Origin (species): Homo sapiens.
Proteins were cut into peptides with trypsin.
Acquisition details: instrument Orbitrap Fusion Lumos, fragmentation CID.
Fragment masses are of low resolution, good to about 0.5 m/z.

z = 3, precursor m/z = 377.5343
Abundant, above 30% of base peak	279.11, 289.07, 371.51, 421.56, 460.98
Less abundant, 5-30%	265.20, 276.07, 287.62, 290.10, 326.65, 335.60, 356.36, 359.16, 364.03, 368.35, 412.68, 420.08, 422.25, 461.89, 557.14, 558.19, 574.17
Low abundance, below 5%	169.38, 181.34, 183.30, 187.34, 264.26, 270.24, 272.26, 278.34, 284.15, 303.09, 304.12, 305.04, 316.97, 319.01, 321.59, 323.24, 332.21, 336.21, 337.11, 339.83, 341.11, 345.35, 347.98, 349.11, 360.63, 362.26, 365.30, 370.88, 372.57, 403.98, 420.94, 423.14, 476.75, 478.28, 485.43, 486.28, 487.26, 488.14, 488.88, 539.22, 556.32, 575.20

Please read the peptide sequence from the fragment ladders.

Precursor record: m/z 377.5343 | charge 3+ | neutral mass 1129.581 Da.

y ions, from the C-terminus, starting at water plus a proton (19.018):
y2 289.07: +270.05 = possibly N + R
y3 403.98: +114.91 = D
y4 460.98: +57.00 = G
y5 574.17: +113.19 = L/I
Gap from the last y ion to MH+: 556.42 = possibly D + H, after taking off the terminal +304.21

b series, N-terminal end first, starting from the mass of a proton (1.007):
b1 420.08: +419.07 = D with the terminal +304.21
b2 557.14: +137.06 = H

Partial sequence: [TMTpro]-DHLGD[270.05]. Any L could be I.

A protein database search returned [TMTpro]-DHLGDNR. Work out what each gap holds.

NR weighs 270.144, for the gap of 270.05.
The whole peptide comes to 1129.580 Da, against 1129.581 measured.

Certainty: 0.99
Fragment ions: b(2)^2 at 279.11 | y(5)^2 at 287.62 | y(2) at 289.07 | b(3)^2 at 335.60 | y(6)^2 at 356.36 | b(4)^2 at 364.03 | precursor-18^3 at 371.51 | y(3) at 403.98 | b(5)-18^2 at 412.68 | b(1) at 420.08 | b(1)+i at 420.94 | b(5)^2 at 421.56 | y(4) at 460.98 | y(4)+i at 461.89 | b(2) at 557.14 | b(2)+i at 558.19 | y(5) at 574.17 | y(5)+i at 575.20